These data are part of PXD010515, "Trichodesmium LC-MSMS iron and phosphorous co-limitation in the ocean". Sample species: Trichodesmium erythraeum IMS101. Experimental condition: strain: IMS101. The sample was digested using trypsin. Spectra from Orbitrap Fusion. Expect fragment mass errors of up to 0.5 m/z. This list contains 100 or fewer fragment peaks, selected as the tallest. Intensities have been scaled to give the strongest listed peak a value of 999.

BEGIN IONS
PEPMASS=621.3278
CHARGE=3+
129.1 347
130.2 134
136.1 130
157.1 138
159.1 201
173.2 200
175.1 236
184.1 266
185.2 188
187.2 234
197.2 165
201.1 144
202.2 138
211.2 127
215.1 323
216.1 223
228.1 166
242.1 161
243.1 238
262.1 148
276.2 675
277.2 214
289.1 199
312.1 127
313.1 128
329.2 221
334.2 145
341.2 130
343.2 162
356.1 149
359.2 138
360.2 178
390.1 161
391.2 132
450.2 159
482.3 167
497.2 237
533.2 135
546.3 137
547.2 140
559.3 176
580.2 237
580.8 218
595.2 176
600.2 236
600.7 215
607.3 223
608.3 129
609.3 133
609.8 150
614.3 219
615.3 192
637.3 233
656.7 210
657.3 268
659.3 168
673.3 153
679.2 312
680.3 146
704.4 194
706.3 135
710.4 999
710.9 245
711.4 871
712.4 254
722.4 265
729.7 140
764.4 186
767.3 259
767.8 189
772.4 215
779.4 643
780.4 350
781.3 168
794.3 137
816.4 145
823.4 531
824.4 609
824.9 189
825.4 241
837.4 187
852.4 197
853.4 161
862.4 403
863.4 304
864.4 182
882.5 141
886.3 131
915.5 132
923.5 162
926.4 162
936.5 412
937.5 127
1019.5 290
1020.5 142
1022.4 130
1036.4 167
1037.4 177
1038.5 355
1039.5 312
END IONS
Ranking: {"RVPELDLIM[Oxidation]GPQHANR": "99%"}
Modified residues: oxidation on M9
Error: -0.7 ppm
Bond coverage: 10 of 15
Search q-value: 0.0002
Protein's organism: Trichodesmium erythraeum
Order taken from the database: R1-E4, L5-D6, P11-Q12
Fragment annotation:
ion	m/z
y1	175.1
y2	289.1
y3	360.2
y4	497.2
y6	722.4
y7	779.4
y8	926.4
b4	482.3
b6	710.4
b7	823.4
b8	936.5
y1-H2O	157.1
y3-NH3	343.2
y5-H2O	607.3
y6-H2O	704.4
a1	129.1
a2	228.1
y7 isotope	780.4
b8 isotope	937.5